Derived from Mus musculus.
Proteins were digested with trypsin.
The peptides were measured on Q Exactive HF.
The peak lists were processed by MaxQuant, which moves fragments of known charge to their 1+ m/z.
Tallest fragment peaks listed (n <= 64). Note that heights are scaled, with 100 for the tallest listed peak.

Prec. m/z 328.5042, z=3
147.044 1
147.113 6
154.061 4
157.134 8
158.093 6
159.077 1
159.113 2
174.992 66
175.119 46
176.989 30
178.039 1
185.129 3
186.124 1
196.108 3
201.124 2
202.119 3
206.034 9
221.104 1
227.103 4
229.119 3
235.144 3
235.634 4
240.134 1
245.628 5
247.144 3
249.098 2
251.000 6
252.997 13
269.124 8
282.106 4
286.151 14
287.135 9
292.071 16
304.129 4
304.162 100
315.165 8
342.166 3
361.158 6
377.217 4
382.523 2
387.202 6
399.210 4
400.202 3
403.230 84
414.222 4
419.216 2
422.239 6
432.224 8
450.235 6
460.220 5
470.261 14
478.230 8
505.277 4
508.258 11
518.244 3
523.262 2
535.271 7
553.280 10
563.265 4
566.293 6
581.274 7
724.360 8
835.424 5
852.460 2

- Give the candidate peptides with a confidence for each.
  MKGTYVER
Confidence: 99%

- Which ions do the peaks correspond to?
  175.119 y1 +R | 304.162 y2 +E | 403.230 y3 +V | 202.119 y3²⁺ | 566.293 y4 +Y | 724.360 y6 +GT | 852.460 y7 +K | 581.274 b5 | 158.093 y1-NH3 | 286.151 y2-H2O | 287.135 y2-NH3 | 835.424 y7-NH3 | 400.202 b4-H2O | 563.265 b5-H2O | 553.280 a5 | 159.077 GT internal | 186.124 KG internal | 201.124 VE-CO internal | 229.119 VE internal | 450.235 KGTY internal

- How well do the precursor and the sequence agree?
  Since the calculated m/z is 328.5041, the error works out to +0.2 ppm.

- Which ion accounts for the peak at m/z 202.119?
  The peak at m/z 202.119 is y3²⁺: the last 3 residues (VER), charge 2+.

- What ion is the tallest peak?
  The signal at m/z 304.162 corresponds to y2, namely the last 2 residues (ER), charge 1+.